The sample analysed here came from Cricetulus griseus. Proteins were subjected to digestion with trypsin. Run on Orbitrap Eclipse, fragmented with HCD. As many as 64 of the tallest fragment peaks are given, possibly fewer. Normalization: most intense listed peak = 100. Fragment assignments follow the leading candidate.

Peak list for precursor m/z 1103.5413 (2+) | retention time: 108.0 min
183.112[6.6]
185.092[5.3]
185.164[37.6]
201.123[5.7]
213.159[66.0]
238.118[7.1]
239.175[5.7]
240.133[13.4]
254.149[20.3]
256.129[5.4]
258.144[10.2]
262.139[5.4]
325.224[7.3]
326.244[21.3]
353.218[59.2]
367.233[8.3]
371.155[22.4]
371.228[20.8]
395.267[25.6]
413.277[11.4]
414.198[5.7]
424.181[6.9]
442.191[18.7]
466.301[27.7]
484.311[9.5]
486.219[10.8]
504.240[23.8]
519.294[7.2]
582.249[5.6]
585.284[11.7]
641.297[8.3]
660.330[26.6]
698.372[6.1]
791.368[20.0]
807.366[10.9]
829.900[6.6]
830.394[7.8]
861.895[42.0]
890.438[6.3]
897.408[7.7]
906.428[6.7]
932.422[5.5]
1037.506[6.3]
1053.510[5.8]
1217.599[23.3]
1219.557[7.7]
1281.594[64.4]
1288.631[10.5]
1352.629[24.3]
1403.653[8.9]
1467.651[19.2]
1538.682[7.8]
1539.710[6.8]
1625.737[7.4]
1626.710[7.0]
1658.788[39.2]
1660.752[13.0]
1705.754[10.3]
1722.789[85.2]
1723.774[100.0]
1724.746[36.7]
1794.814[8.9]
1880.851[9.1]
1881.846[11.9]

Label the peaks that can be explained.
y2 = 262.14; y4 = 504.24; y6 = 660.33; y7 = 791.37; y8 = 890.44; y9 = 1037.51; y11 = 1281.59; y11^2+ = 641.30; y12 = 1352.63; y13 = 1467.65; y14 = 1538.68; y15 = 1625.74; y16 = 1722.79; y16^2+ = 861.90; y17^2+ = 897.41; y18 = 1880.85; b2 = 213.16; b3 = 326.24; b4 = 413.28; b5 = 484.31; y11-CH4SO = 1217.60; y12-CH4SO = 1288.63; y13-CH4SO = 1403.65; y16-CH4SO = 1658.79; y16-NH3 = 1705.75; y18-NH3^2+ = 932.42; b4-H2O = 395.27; b5-H2O = 466.30; a2 = 185.16; internal IS-H2O = 183.11; internal PS = 185.09; internal IS = 201.12; internal SAP-H2O = 238.12; internal SAP = 256.13; internal PSAD = 371.16; internal PSADA = 442.19; y18 iso1 = 1881.85

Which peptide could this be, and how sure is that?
{"VIISAPSADAPM[+15.9949]FVMGVNQDK": 0.95, "VIISAPSADAPMFVM[+15.9949]GVNQDK": 0.05}

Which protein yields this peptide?
Glyceraldehyde-3-phosphate dehydrogenase (GAPDH, P17244), residues 117 to 137 (shared; other genes: 7).